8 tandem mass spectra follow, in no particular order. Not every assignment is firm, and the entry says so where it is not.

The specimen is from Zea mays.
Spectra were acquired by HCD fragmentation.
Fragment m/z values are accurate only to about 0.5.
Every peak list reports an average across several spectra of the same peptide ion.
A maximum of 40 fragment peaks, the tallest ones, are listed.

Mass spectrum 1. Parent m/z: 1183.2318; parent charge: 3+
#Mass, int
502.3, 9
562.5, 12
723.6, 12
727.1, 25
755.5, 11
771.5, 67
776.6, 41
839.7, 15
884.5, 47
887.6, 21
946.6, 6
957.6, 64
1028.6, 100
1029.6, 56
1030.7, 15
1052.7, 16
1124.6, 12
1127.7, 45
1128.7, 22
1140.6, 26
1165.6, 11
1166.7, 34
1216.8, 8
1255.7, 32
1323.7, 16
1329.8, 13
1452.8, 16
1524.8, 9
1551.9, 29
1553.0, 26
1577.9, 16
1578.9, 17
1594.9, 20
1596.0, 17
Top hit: AEEPAKEEPAAEAEATAEEPK(ac)AQ(deam)VAADAPVEEVK, probability 60%; alternatively (ac)-AEEPAKEEPAAEAEATAEEPKAQ(deam)VAADAPVEEVK, probability 25%
Positional isomers that this scan does not fully resolve.
Identified fragments (first sequence): {"562.5": "b11++", "727.1": "b14++", "755.5": "b7", "771.5": "y7", "839.7": "b17-H2O++", "884.5": "b8", "957.6": "y9", "1028.6": "y10", "1029.6": "y10 M+1", "1052.7": "b10 or b31-H2O+++", "1127.7": "y11", "1128.7": "y11 M+1", "1323.7": "b13", "1452.8": "b14 or y28-H2O++", "1577.9": "y15-NH3", "1578.9": "y15-NH3 M+1", "1594.9": "y15", "1596.0": "y15 M+1"}

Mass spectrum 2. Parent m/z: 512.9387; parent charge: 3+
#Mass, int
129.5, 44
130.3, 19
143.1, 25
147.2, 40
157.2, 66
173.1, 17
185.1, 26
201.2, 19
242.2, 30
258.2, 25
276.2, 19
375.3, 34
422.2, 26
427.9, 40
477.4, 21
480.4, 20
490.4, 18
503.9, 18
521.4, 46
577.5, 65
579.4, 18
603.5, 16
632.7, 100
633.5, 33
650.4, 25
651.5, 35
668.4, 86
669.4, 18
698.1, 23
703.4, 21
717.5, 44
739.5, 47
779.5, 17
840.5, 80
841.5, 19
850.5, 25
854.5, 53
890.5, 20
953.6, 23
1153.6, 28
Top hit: AALQAEVHNLDVEK, probability 99%
Identified fragments: {"143.1": "b2", "147.2": "y1", "258.2": "y2-H2O", "276.2": "y2", "375.3": "y3", "427.9": "y7++", "477.4": "y8++", "490.4": "y4", "577.5": "y10++", "603.5": "y5", "698.1": "y12++", "717.5": "y6", "854.5": "y7", "953.6": "y8", "1153.6": "y10"}

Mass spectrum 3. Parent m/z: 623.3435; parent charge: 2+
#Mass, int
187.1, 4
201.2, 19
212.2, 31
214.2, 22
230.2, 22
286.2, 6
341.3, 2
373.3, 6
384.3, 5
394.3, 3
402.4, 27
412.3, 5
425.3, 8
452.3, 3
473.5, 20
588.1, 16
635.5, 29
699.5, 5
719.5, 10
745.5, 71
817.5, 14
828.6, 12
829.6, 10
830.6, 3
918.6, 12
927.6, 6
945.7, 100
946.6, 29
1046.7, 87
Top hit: AGATVTVDEVRK, probability 90%
Identified fragments: {"286.2": "y2-NH3", "373.3": "y6++", "384.3": "y3-H2O", "402.4": "y3", "473.5": "y8++", "588.1": "y11++", "745.5": "y6", "828.6": "y7-H2O", "927.6": "y8-H2O", "945.7": "y8", "946.6": "y8 M+1", "1046.7": "y9"}

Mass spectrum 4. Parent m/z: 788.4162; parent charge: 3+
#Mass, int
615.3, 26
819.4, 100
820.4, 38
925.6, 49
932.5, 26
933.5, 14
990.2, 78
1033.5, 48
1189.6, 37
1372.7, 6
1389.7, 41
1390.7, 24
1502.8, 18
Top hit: AAEIESFLLSIEDEKNSLLNK, probability 90%
Identified fragments: {"925.6": "y16++", "990.2": "y17++", "1189.6": "y10", "1372.7": "y12-NH3", "1389.7": "y12", "1390.7": "y12 M+1", "1502.8": "y13"}

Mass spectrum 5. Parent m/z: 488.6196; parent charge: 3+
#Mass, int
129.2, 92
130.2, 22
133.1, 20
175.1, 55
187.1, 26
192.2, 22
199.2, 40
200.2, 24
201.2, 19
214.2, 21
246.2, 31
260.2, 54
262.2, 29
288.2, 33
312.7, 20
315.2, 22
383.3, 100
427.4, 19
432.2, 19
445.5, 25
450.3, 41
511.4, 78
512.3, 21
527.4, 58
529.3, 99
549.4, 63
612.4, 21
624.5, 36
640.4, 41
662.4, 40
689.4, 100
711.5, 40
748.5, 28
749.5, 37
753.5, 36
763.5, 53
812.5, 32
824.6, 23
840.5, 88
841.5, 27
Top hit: ERLQLAEIKHAR, probability 99%
Identified fragments: {"175.1": "y1", "192.2": "y3++", "246.2": "y2", "383.3": "y3", "511.4": "y4", "512.3": "y4 M+1", "527.4": "b4", "612.4": "a5", "624.5": "y5", "640.4": "b5", "711.5": "b6", "753.5": "y6", "824.6": "y7", "840.5": "b7", "841.5": "b7 M+1"}

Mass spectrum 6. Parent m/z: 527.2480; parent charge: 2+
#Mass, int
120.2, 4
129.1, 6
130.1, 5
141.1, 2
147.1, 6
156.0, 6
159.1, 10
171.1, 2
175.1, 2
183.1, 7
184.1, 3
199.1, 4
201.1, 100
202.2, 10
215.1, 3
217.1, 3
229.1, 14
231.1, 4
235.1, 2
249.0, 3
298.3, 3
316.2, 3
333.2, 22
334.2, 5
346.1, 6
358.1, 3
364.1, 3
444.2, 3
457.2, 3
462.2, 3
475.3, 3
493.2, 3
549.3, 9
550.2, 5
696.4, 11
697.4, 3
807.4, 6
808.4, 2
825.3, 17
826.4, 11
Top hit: DIEFSEWK, probability 99%
Identified fragments: {"120.2": "imm F", "129.1": "y1-H2O", "147.1": "y1", "159.1": "imm W", "201.1": "a2", "229.1": "b2", "316.2": "y2-NH3", "333.2": "y2", "358.1": "b3", "444.2": "y3-H2O", "462.2": "y3", "549.3": "y4", "550.2": "y4 M+1", "696.4": "y5", "697.4": "y5 M+1", "807.4": "y6-H2O", "825.3": "y6", "826.4": "y6 M+1"}

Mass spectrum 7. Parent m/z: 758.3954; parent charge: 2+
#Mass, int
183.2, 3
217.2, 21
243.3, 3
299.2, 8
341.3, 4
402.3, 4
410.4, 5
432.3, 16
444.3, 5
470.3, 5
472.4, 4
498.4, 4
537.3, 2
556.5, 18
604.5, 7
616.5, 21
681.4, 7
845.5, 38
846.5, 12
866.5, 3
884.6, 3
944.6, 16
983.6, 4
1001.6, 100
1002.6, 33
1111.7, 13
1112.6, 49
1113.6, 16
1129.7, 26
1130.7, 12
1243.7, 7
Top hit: AAMLQGVNDLADAVK, probability 90%
Identified fragments: {"299.2": "y3-H2O", "432.3": "y4", "498.4": "b5-NH3", "556.5": "y11-H2O++", "616.5": "y6", "845.5": "y8", "846.5": "y8 M+1", "944.6": "y9", "983.6": "y10-H2O", "1001.6": "y10", "1002.6": "y10 M+1", "1111.7": "y11-H2O", "1112.6": "y11-NH3", "1113.6": "y11-NH3 M+1", "1129.7": "y11", "1130.7": "y11 M+1"}

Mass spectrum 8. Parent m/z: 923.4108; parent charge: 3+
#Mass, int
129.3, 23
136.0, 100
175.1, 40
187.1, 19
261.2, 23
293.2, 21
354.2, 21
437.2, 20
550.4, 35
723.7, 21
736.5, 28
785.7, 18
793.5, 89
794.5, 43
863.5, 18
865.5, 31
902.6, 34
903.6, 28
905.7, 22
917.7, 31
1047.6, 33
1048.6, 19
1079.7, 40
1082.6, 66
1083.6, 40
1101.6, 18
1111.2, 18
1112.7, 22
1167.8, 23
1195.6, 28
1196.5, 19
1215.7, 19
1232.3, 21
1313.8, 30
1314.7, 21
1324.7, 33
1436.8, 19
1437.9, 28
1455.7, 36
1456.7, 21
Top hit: AAYEDEDAVHLVMELC(cam)EGGELFDR, probability 99%
Identified fragments: {"136.0": "imm Y", "175.1": "y1", "437.2": "y3", "550.4": "y4", "736.5": "y6", "793.5": "y7", "865.5": "b8", "917.7": "prec-H2O+++", "1082.6": "y9", "1083.6": "y9 M+1", "1101.6": "b10", "1167.8": "y20++", "1195.6": "y10", "1196.5": "y10 M+1", "1232.3": "y21++", "1313.8": "y22++ or b12", "1324.7": "y11", "1455.7": "y12", "1456.7": "y12 M+1"}